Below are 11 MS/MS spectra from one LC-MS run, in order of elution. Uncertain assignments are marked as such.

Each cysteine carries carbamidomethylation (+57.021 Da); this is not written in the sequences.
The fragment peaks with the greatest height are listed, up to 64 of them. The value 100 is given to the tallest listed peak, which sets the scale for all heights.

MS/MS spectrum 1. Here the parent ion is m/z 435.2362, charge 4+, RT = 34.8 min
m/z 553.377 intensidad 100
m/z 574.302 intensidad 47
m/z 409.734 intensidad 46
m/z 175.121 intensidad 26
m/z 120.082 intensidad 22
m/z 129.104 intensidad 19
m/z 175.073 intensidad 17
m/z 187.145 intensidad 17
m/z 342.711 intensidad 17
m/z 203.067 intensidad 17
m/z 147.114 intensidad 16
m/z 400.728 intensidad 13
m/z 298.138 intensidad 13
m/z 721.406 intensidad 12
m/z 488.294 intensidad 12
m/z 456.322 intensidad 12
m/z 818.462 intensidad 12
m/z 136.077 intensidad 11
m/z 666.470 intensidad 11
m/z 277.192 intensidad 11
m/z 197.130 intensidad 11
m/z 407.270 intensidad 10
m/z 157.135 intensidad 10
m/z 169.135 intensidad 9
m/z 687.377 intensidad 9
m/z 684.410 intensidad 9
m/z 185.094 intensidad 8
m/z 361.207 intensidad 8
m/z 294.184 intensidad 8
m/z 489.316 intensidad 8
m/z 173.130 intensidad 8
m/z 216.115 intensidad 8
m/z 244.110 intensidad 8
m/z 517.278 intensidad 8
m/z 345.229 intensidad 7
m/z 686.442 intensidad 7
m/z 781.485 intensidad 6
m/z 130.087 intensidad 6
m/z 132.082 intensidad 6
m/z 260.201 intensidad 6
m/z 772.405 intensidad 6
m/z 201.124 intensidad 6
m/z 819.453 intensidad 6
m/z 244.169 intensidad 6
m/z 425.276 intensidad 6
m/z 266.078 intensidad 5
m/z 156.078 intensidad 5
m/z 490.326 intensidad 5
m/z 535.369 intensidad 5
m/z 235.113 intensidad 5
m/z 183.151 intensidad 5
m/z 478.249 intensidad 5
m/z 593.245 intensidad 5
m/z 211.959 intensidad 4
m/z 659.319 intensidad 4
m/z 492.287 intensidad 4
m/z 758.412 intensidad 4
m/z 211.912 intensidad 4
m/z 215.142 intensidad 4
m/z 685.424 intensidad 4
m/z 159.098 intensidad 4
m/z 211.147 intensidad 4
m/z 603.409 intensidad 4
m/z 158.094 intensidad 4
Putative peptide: GWEYGITIPPDHKPK
Match probability: 0.90
Error: +15.6 ppm | Matched intensity: 24% | Bonds covered: 6 of 14 | Order not fixed by the main ion series: G1-W2, E3-G5, I6-I8, P10-K13
Matched peaks: y1 at 147.114, y2 at 244.169, y6 at 721.406, y6^2 at 361.207, y7 at 818.462, y7^2 at 409.734, b2 at 244.110, b5 at 593.245, y1-H2O at 129.104, y1-NH3 at 130.087, y7-H2O^2 at 400.728, a2 at 216.115, internal-PDHK at 478.249, Y immonium at 136.077

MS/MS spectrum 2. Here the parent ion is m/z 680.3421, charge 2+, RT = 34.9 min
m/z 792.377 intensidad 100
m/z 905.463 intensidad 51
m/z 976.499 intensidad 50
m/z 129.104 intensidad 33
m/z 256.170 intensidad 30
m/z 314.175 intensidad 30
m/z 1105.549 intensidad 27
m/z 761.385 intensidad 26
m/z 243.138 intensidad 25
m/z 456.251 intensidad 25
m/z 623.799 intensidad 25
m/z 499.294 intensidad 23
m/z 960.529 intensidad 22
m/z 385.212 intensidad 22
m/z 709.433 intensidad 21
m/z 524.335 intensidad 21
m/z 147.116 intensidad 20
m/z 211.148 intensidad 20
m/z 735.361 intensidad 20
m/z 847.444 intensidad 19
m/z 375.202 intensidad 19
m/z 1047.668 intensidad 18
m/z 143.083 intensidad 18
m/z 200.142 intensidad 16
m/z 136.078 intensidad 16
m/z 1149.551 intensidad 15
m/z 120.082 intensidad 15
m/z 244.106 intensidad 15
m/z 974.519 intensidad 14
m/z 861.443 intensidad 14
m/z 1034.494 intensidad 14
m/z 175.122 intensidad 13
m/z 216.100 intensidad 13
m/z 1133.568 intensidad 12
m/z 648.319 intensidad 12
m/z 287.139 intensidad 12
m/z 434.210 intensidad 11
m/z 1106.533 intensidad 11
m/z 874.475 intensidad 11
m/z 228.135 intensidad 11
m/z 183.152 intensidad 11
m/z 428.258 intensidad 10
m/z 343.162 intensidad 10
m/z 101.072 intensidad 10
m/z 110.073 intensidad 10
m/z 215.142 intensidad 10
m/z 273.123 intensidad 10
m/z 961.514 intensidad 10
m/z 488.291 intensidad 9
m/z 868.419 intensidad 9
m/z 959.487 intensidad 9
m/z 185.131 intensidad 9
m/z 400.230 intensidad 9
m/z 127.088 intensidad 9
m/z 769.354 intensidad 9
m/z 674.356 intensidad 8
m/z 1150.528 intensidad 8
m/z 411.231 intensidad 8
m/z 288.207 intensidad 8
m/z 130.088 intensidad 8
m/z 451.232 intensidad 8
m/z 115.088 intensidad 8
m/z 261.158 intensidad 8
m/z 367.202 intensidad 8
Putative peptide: LPDCLSAEGELR
Match probability: 0.90
Error: +14.4 ppm | Matched intensity: 11% | Bonds covered: 7 of 11 | Order not fixed by the main ion series: D3-C4, A7-E10
Matched peaks: y1 at 175.122, y2 at 288.207, y6 at 674.356, y7 at 761.385, y8 at 874.475, y11^2 at 623.799, b2 at 211.148, a2 at 183.152
Likely co-fragmented peptide: AALEALGSCLNNK/2 at m/z 680.86, with b2 at 143.083, y1 at 147.116, b3 at 256.170, y2 at 261.158, y3 at 375.202, b4 at 385.212, b5 at 456.251, y4 at 488.291, y5 at 648.319, y6 at 735.361, y7 at 792.377, y8 at 905.463, y9 at 976.499, y10 at 1105.549

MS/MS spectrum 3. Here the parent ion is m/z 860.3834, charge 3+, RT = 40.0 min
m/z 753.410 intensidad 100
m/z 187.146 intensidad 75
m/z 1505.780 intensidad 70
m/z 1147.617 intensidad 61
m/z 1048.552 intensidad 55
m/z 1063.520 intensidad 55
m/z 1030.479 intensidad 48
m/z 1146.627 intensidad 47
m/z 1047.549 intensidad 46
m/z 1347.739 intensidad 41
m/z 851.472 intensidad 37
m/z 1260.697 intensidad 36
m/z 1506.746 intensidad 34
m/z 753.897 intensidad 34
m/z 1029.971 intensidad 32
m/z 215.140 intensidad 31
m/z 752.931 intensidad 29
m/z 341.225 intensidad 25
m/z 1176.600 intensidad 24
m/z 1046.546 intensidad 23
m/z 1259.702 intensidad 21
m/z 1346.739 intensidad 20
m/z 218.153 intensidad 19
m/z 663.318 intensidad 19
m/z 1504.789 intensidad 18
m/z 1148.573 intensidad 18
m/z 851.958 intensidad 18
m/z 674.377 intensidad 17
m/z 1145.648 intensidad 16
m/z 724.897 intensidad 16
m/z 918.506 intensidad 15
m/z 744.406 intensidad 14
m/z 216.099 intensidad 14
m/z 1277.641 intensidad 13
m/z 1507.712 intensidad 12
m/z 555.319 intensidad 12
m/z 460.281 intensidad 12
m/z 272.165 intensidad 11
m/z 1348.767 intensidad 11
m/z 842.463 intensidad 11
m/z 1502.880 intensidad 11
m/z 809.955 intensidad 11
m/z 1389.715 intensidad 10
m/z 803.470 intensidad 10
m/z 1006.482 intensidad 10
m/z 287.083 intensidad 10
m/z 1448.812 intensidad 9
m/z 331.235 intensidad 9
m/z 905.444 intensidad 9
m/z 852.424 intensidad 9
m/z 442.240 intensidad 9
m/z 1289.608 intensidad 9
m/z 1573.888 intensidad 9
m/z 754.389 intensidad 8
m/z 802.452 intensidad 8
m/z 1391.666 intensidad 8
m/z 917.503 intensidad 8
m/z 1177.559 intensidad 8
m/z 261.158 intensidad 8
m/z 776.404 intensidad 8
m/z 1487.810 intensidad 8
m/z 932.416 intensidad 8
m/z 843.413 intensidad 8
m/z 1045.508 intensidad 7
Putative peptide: GSCSEPVSFTTHSCAPECPFPPK
Match probability: 0.60
Matched peaks: y18^2 at 1029.971, b3-H2O at 287.083, y18^2 isotope at 1030.479

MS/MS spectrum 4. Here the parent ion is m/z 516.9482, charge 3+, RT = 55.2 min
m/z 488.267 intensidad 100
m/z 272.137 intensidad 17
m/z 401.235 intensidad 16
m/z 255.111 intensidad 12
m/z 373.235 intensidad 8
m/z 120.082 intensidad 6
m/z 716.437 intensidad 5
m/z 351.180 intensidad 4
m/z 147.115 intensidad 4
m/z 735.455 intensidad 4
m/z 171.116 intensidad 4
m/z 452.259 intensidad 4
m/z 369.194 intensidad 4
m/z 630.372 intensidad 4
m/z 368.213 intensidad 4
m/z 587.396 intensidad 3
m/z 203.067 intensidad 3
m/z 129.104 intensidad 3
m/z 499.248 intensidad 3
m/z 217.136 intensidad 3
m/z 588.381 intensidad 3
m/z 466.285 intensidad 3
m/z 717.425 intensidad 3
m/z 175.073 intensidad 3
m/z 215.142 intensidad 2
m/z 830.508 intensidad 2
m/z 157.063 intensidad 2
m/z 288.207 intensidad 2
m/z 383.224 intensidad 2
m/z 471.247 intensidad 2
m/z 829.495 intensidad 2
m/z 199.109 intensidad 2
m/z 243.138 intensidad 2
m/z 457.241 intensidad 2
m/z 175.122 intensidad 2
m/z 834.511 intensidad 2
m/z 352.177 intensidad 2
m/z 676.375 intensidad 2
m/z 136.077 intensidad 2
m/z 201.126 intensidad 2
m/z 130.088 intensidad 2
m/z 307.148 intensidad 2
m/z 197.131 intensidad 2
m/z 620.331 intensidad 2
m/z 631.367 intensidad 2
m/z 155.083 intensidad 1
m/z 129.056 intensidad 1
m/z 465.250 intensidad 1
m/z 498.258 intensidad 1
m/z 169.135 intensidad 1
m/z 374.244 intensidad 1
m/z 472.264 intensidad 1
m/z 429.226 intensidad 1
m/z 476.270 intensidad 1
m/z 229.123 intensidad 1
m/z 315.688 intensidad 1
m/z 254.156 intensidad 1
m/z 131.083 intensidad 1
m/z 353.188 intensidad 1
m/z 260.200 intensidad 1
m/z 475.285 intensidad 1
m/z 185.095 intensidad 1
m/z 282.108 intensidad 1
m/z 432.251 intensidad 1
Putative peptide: TPPGVPAPSDPLLCK
Match probability: 0.90
Error: +13.5 ppm | Matched intensity: 10% | Bonds covered: 7 of 14 | Order not fixed by the main ion series: T1-P2, P3-G4, P6-A7, P8-D10, P11-L13
Matched peaks: y1 at 147.115, y2 at 307.148, y5 at 630.372, y5^2 at 315.688, y8^2 at 465.250, b2 at 199.109, b4 at 353.188, b5 at 452.259, y1-H2O at 129.104, y1-NH3 at 130.088, a2 at 171.116

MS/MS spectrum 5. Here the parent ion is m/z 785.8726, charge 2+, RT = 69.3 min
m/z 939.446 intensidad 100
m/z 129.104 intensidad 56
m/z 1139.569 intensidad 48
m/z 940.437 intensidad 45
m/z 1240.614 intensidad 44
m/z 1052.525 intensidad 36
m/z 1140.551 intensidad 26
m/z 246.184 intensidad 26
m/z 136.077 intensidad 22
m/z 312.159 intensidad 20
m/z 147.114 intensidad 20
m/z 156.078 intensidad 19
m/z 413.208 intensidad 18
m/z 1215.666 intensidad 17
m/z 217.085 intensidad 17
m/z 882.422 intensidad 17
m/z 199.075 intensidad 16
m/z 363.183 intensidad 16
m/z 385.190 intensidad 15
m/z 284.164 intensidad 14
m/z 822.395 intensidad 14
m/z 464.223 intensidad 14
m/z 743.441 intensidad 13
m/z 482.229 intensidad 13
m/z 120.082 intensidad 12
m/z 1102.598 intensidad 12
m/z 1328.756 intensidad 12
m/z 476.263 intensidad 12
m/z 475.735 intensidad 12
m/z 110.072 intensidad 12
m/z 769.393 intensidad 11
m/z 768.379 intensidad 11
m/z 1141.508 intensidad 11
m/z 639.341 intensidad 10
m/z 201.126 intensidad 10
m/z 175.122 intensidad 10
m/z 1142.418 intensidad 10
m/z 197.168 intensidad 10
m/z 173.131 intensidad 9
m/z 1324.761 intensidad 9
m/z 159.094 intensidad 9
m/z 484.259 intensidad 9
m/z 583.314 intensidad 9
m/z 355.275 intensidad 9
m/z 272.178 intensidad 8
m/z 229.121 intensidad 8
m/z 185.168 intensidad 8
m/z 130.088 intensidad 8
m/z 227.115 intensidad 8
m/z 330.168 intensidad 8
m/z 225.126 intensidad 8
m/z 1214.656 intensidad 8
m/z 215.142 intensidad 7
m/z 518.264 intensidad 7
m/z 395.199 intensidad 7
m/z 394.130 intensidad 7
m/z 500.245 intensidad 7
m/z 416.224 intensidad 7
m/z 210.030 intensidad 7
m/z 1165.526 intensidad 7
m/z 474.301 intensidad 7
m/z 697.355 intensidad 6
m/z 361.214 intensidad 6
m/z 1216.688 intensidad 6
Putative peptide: (+42.01)-SLYDDLGVETSDSK
Match probability: 0.60
Matched peaks: y1 at 147.114, y8 at 822.395, y11 at 1165.526, y1-H2O at 129.104, y1-NH3 at 130.088, b2-H2O at 225.126, a2 at 215.142, Y immonium at 136.077

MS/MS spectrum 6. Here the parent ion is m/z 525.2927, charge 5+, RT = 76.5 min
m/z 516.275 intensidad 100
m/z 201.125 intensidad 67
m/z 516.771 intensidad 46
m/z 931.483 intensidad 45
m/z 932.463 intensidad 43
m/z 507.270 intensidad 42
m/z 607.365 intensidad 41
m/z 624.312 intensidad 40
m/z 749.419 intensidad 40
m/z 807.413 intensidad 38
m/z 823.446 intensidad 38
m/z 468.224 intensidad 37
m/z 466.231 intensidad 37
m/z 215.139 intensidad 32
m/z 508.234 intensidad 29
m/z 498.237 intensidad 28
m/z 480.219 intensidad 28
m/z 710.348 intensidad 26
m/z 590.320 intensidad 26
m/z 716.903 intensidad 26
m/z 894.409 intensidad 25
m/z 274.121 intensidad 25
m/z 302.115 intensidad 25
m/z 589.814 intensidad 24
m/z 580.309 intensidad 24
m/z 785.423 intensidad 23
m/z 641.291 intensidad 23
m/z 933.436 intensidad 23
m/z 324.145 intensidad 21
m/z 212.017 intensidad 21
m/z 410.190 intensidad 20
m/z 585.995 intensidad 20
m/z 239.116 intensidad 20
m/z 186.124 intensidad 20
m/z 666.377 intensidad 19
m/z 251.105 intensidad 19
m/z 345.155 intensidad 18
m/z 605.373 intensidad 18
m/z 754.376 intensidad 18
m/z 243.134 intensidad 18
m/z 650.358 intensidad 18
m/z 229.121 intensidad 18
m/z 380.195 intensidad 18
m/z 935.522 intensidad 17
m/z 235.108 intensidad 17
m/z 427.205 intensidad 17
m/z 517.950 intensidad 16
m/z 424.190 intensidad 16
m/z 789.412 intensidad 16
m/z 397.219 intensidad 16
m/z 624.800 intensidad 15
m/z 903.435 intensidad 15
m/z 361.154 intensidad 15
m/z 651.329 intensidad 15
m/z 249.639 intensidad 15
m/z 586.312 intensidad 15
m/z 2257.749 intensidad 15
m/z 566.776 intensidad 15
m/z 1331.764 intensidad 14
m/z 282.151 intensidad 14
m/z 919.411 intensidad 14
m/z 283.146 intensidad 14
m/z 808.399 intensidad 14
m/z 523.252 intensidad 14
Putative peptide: GKNPEDLIWHTPEGISIKPLYSK
Match probability: 0.90
Error: +15.9 ppm | Matched intensity: 15% | Bonds covered: 8 of 22 | Order not fixed by the main ion series: G1-K2, N3-P4, E5-D6, P12-K23
Matched peaks: y12 at 1331.764, y12^2 at 666.377, y13^2 at 716.903, y14^2 at 785.423, y15^3 at 585.995, b2 at 186.124, b4 at 397.219, b6 at 641.291, b7 at 754.376, y5-NH3 at 590.320, b3-H2O at 282.151, b4-NH3 at 380.195

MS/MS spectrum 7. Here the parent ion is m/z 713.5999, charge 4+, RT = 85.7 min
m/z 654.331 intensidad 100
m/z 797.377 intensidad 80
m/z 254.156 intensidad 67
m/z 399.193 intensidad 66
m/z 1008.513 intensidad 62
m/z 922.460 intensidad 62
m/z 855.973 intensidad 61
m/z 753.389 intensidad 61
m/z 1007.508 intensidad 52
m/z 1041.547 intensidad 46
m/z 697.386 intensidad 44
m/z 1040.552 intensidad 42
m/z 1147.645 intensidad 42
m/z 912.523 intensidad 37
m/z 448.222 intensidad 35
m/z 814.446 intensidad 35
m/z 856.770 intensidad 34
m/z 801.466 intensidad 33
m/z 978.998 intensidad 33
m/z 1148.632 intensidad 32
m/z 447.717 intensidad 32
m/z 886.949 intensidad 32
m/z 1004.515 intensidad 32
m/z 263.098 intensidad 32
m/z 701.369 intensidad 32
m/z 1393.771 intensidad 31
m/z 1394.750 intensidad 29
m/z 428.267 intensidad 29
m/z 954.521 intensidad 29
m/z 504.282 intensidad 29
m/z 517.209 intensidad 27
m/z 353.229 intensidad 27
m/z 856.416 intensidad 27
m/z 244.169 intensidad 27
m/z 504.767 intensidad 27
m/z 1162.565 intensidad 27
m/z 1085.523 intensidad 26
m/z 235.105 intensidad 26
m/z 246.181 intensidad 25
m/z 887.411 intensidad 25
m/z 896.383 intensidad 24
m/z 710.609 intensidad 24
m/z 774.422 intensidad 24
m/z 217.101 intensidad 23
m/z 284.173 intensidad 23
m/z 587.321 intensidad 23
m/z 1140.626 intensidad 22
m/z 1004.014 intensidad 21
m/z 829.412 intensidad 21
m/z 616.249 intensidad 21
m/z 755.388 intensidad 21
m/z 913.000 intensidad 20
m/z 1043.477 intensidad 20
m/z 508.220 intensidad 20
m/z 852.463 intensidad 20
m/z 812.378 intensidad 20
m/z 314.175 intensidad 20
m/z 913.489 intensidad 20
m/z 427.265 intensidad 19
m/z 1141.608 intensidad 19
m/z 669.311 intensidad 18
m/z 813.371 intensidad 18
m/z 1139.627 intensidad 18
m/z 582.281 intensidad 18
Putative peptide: FDSASSSYYLDMHSLPHVINPVESR
Match probability: 0.90
Error: +14.8 ppm | Matched intensity: 17% | Bonds covered: 8 of 24 | Order not fixed by the main ion series: F1-D2, S3-S7, L10-L15, P16-V18, P21-R25
Matched peaks: y5 at 587.321, y6 at 701.369, y7 at 814.446, y10 at 1147.645, y16^2 at 922.460, y17^2 at 1004.014, y18^2 at 1085.523, b2 at 263.098, y16-H2O^2 at 913.489, a2 at 235.105, y17^2 isotope at 1004.515
Likely co-fragmented peptide: RPHDYQPLPGMSENPSVYVPGVVSTVVPDSAHK/5 at m/z 712.77, with y2 at 284.173, b5 at 669.311, y7 at 753.389, b6 at 797.377, y8 at 852.463, b8 at 1007.508

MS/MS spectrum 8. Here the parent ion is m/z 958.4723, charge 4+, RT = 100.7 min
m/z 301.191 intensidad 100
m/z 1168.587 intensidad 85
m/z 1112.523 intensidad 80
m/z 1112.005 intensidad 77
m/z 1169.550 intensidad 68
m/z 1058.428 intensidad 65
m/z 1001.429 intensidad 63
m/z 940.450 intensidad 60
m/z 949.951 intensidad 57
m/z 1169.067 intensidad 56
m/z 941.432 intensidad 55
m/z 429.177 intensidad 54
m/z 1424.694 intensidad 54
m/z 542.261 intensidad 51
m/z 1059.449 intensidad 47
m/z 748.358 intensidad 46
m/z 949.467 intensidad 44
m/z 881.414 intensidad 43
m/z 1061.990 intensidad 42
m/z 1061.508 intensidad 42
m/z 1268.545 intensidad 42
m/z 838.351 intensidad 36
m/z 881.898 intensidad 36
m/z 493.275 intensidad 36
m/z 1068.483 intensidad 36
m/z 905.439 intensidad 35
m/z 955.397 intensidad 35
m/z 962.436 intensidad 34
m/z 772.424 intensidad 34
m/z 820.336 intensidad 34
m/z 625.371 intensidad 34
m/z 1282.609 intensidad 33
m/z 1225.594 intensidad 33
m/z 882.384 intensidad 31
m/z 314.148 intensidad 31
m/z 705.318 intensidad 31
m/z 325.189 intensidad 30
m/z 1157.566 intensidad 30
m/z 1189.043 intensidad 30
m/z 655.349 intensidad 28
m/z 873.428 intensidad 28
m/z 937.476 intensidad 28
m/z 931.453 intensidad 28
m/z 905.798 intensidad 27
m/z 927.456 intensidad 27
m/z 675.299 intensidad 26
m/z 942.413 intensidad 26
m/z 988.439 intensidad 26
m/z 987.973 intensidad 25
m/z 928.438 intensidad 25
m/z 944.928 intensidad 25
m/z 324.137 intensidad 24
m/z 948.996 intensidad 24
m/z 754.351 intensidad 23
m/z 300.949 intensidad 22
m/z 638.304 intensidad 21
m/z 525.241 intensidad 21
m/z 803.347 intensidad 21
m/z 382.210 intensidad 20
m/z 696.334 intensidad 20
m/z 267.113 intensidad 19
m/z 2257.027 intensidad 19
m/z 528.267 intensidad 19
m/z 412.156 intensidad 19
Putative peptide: GHETYSYYGPLNLLTFNVGYHNEHHDFPNIPGK
Match probability: 0.90
Error: +17.9 ppm | Matched intensity: 30% | Bonds covered: 12 of 32 | Order not fixed by the main ion series: G1-E3, T4-Y7, Y8-G9, P10-L11, N12-L13, N17-V18, G19-D26, P28-I30, P31-K33
Matched peaks: y3 at 301.191, y6 at 625.371, y7 at 772.424, y15^2 at 881.414, y17^2 at 987.973, y18^2 at 1061.508, y19^2 at 1112.005, y20^2 at 1168.587, b3 at 324.137, b7 at 838.351, b9 at 1058.428, b11 at 1268.545, b13^2 at 748.358, b7-H2O at 820.336, internal-PLN at 325.189, internal-GPLN at 382.210

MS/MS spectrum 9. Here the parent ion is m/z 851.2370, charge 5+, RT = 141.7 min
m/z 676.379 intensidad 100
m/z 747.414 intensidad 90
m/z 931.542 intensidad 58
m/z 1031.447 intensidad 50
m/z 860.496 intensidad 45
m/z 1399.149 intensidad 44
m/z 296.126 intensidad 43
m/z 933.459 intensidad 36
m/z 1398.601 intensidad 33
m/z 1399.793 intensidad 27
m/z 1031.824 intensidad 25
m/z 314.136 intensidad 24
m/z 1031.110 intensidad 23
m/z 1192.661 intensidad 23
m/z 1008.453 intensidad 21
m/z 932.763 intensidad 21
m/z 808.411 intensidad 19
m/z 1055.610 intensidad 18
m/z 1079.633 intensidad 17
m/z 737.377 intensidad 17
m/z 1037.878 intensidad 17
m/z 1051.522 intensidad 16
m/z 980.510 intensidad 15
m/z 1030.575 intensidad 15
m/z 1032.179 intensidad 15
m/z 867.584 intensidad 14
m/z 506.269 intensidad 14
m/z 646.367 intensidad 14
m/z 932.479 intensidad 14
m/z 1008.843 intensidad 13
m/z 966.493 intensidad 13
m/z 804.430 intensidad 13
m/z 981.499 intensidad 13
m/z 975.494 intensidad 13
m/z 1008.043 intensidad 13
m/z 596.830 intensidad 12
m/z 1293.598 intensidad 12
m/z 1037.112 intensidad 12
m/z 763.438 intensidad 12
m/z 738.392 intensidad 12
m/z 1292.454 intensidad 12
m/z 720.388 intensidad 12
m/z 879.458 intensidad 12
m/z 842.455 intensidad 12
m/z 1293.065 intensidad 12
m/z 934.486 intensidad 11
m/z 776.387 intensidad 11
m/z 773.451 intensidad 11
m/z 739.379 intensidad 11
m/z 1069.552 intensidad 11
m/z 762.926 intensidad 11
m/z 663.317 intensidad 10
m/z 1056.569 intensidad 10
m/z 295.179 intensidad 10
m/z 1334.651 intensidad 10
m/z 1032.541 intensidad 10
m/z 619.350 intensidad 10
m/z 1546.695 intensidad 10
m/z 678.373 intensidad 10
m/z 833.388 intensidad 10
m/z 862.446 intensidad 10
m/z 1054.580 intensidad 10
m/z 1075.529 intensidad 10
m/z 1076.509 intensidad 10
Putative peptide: LVSAQFPIDHFTHIFIDEAGHCMEPESLVAIAGLMEVK
Match probability: 0.60
Matched peaks: y4 at 506.269, y5 at 619.350, y6 at 676.379, y7 at 747.414, y8 at 860.496, y9 at 931.542, b6 at 646.367, b24^3 at 932.763, y14-NH3^2 at 720.388, b13-H2O^2 at 738.392, b27-NH3^2 at 1546.695, internal-PES-H2O at 296.126, internal-PES at 314.136

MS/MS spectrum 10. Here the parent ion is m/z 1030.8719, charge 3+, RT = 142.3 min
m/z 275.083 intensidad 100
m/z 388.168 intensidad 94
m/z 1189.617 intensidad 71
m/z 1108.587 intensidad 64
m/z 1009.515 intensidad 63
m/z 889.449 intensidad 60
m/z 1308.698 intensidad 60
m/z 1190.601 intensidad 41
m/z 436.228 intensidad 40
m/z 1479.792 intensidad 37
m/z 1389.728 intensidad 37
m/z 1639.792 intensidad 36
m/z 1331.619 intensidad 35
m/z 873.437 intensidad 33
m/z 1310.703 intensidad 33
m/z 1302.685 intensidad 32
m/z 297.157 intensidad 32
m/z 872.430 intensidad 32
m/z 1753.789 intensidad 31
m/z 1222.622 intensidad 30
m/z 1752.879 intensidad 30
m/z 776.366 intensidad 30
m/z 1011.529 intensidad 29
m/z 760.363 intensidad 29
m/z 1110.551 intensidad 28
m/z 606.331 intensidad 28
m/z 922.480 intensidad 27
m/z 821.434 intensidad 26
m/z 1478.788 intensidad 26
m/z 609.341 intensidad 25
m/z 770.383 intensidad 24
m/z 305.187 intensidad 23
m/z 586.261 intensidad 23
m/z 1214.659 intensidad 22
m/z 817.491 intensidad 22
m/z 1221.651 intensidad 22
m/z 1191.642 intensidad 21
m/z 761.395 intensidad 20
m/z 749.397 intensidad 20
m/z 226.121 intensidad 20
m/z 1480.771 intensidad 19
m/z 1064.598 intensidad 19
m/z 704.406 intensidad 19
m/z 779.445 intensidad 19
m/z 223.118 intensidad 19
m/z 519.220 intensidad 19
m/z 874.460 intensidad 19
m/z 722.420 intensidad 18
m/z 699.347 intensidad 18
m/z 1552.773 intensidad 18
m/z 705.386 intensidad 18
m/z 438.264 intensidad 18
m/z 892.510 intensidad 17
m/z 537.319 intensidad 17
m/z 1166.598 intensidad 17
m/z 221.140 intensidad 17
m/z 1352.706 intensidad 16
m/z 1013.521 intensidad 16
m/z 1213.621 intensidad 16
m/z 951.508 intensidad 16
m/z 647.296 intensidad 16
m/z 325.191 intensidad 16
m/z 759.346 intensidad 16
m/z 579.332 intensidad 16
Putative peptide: NCLMQLIQTHVLSYSLCPDLMEIALK
Match probability: 0.90
Error: +16.7 ppm | Matched intensity: 34% | Bonds covered: 12 of 25 | Order not fixed by the main ion series: N1-C2, M4-L6, Q8-V11, C17-D19, M21-K26
Matched peaks: y6 at 704.406, y7 at 817.491, y10 at 1189.617, y11 at 1302.685, y12 at 1389.728, y13 at 1552.773, y14 at 1639.792, y15 at 1752.879, b2 at 275.083, b3 at 388.168, b6 at 760.363, b7 at 873.437, b16^2 at 951.508, y25-H2O^2 at 1479.792, b13-NH3^2 at 761.395, internal-PDLME at 586.261, internal-PDLMEI at 699.347

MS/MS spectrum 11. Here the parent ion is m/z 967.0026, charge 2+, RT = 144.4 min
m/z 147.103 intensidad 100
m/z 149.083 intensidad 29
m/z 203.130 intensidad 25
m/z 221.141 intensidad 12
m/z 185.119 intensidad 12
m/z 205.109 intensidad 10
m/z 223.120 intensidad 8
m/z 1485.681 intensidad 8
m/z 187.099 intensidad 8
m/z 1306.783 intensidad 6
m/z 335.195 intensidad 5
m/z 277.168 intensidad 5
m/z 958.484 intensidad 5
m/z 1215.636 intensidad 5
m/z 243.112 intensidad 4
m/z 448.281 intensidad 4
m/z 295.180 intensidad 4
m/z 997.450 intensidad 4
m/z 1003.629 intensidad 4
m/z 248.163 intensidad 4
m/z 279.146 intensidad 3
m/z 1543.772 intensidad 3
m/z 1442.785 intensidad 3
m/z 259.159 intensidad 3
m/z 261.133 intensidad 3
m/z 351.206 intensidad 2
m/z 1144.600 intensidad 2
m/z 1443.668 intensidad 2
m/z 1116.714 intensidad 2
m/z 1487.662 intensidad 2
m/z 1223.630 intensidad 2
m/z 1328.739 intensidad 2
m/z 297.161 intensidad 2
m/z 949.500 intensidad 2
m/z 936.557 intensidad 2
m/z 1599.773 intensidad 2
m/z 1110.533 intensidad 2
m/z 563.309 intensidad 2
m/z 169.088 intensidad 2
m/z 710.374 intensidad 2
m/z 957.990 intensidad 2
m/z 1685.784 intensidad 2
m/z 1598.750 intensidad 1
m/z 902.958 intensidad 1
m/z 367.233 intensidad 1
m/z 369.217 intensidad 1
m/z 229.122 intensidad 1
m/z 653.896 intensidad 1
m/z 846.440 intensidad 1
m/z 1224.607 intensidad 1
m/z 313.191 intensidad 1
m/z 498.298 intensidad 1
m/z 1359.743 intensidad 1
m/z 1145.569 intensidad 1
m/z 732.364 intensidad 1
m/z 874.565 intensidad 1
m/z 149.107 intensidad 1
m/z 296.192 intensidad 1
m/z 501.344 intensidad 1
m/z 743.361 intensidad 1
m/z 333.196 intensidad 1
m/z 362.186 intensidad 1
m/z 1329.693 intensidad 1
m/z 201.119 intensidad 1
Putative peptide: TGPLSMTTRNRNDVTGGR
Match probability: 0.90
Error: +16.1 ppm | Matched intensity: 6% | Bonds covered: 5 of 17 | Order not fixed by the main ion series: T1-L4, S5-T8, R9-R11, D13-V14, T15-R18
Matched peaks: y10 at 1144.600, b4 at 369.217, b11 at 1215.636, b12 at 1329.693, b14 at 1543.772, b4-H2O at 351.206, prec-H2O^2 at 957.990, prec-NH3^2 at 958.484

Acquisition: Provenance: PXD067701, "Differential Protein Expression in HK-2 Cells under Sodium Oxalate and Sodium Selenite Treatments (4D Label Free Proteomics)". organism=Homo sapiens. Human proximal tubular HK-2 cells were exposed to sodium oxalate (with sodium selenite also studied) to investigate oxalate-induced injury and ferroptosis by label-free proteomics. These runs hold untreated HK-2 cells and sodium oxalate-treated cells, three replicates each. Sample details: strain: HK-2; material: cells. Cleavage enzyme: trypsin. MS2 spectra: HCD, acquired on Q Exactive.